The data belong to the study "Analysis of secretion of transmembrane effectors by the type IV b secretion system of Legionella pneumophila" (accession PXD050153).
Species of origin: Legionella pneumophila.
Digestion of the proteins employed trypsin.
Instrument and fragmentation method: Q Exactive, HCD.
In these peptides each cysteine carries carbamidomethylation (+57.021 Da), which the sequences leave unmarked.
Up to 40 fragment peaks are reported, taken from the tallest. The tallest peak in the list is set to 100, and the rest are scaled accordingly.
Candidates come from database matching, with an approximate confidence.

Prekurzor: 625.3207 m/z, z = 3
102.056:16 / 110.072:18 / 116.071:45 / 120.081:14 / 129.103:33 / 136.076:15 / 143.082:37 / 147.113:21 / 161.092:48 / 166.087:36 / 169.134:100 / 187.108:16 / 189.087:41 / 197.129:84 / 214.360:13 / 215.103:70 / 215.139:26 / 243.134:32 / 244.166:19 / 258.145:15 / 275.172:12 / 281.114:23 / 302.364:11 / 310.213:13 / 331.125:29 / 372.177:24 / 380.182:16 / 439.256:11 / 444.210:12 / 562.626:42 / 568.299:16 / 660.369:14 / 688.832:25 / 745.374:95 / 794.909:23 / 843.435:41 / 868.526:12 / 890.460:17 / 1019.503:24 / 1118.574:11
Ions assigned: 147.113 y1; 275.172 y2; 660.369 y5; 890.460 y7; 1019.503 y8; 1118.574 y9; 688.832 y11^2; 745.374 y12^2; 794.909 y13^2; 843.435 y14^2; 562.626 y14^3; 189.087 b2; 129.103 y1-H2O; 161.092 a2; 258.145 a3; 310.213 internal-PVI; 372.177 internal-IEE; 439.256 internal-PVIE; 568.299 internal-PVIEE; 102.056 immonium E
Leading candidate: STPVIEEVETEKQEQK
Assignment confidence: confident, 99%
Elemental formula: C79H132N20O32
Theoretical neutral mass: 1872.9317 Da
Error: +4.6 ppm
Bonds covered: 10 of 15
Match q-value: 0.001
Source protein: SdbC (sdbC, Q6RCR5)
Residues: 414-429
Order not fixed by the main ion series: S1-T2, T10-E11, K12-E14